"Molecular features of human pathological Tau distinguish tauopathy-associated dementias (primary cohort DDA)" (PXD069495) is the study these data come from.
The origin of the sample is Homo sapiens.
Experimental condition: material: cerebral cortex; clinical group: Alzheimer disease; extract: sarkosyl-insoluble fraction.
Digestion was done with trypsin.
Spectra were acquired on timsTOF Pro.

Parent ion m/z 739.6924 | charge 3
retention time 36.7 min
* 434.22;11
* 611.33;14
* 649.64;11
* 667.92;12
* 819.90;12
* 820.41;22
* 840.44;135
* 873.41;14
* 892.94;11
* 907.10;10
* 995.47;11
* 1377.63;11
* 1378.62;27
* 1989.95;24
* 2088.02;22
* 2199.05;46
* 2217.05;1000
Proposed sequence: EVFGETLNESRDPDRAPER
Posterior probability: 0.60
Other possibilities: another sequence or form (confidence 0.40)
Explained peaks:
- y5-NH3, 611.33
- y14-NH3(2+), 819.90
- y7, 840.44
- b15(2+), 873.41
- y15(2+), 892.94
- b12, 1377.63
- y18, 2088.02
- parent, 2217.05